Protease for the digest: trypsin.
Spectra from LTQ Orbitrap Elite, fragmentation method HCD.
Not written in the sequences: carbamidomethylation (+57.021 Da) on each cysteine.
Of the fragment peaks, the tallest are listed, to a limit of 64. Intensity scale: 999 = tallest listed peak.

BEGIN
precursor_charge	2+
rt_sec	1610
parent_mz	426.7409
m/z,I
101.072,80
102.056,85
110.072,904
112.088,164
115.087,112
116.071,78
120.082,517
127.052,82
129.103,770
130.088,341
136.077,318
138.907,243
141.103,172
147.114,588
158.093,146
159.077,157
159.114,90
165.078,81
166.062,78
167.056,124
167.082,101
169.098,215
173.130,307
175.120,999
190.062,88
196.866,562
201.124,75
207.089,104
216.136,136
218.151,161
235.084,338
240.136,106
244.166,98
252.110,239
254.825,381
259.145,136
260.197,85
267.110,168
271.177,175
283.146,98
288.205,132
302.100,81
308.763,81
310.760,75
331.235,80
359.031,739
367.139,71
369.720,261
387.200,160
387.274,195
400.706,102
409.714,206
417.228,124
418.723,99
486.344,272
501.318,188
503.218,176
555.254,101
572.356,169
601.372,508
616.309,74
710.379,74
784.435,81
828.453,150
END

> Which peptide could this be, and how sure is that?
1. NHDVVLR (0.99)

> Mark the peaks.
m/z 175.120: y1
m/z 288.205: y2
m/z 387.274: y3
m/z 486.344: y4
m/z 601.372: y5
m/z 369.720: y6++
m/z 252.110: b2
m/z 367.139: b3
m/z 283.146: b5++
m/z 158.093: y1-NH3
m/z 271.177: y2-NH3
m/z 235.084: b2-NH3
m/z 110.072: immonium H
m/z 112.088: immonium R-NH3

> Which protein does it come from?
cystathionine gamma-lyase (CYS3, Q5A362), residues 296 to 302.

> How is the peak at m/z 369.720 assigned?
That peak, m/z 369.720, is y6++: the last 6 residues (HDVVLR), charge 2+.